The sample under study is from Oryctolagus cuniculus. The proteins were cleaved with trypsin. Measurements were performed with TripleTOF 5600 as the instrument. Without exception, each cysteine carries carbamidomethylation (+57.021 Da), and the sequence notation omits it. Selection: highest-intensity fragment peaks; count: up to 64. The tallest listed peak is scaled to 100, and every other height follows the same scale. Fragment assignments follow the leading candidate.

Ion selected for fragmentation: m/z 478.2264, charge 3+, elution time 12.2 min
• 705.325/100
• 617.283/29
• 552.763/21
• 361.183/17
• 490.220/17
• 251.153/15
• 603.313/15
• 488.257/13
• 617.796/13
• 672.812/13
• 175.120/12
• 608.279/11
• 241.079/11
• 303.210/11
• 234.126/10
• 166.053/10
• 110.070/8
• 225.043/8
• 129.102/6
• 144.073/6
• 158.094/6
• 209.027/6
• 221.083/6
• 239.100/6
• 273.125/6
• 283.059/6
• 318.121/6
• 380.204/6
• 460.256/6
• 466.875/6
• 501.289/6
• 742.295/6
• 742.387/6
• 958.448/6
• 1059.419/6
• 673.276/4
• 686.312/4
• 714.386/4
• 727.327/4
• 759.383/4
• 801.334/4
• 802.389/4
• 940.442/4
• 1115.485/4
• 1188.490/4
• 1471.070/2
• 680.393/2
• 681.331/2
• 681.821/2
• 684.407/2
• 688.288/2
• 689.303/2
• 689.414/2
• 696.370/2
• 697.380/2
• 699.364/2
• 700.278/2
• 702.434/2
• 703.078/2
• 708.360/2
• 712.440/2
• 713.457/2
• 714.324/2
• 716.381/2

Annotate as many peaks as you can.
158.094 (y1-NH3); 175.120 (y1); 361.183 (y3); 380.204 (y6(2+)); 490.220 (y4); 552.763 (y9(2+)); 603.313 (y5); 608.279 (y10-H2O(2+)); 617.283 (y10(2+)); 672.812 (y11-NH3(2+)); 681.331 (y11(2+)); 742.387 (y6-NH3); 958.448 (y8-NH3)

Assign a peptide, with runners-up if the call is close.
AQEESERLEADR - 99%

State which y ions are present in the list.
y1, y3, y4, y5, y6, y9, y10 and y11.

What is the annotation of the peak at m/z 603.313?
The peak at m/z 603.313 is assigned to y5, which represents the last 5 residues (LEADR), charge 1+.

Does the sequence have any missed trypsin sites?
Number missed: 1, directly after R7.